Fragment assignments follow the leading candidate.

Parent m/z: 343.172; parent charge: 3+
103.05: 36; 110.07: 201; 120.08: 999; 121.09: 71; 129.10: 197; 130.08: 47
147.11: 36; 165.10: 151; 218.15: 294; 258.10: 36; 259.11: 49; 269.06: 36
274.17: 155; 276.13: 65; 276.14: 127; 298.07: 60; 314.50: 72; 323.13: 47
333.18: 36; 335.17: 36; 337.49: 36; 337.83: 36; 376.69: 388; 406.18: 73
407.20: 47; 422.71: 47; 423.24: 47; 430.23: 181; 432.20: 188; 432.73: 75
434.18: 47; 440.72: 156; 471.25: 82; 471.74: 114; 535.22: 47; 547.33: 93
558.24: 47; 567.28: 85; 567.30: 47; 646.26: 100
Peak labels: 147.11 (y1 +K), 218.15 (y2 +A), 333.18 (y3 +D), 430.23 (y4 +P), 567.28 (y5 +H), 376.69 (y7++ +GQ), 440.72 (y8++ +Q), 276.14 (b2 +FQ), 129.10 (y1-H2O), 130.08 (y1-NH3), 259.11 (b2-NH3), 432.20 (b8-H2O++), 337.49 (parent-NH3+++), 110.07 (immonium H), 120.08 (immonium F), 337.83 (parent-NH3+++ isotope)
Top candidate: FQGQHPDAK (99%)
Modified residues: none | Chemical formula: C45H66N14O14 | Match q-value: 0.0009 | Neutral mass: 1026.494 Da | Stretches of unproven order: G3-Q4

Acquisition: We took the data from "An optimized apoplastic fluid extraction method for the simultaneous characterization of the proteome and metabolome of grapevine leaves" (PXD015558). The sample comes from Vitis vinifera. The study optimises a vacuum-infiltration-centrifugation method to extract apoplastic fluid from grapevine leaves for simultaneous proteome and metabolome profiling. Two cultivars, Trincadeira and Regent, were sampled from clonal plants. Proteins were fractionated by 1D gel and digested in-gel. Apoplastic fluid from vacuum-infiltrated leaves; proteins precipitated with ammonium acetate in methanol, separated by 1D gel into two fractions, in-gel trypsin digestion; nanoLC425 Eksigent coupled to a TripleTOF 6600, search against NCBI Vitis vinifera. The sample: material: leaf apoplastic fluid; extract: apoplastic proteins, methanol/ammonium acetate precipitated, in-gel trypsin digest. Proteins were cut into peptides with trypsin. Run on TripleTOF 6600.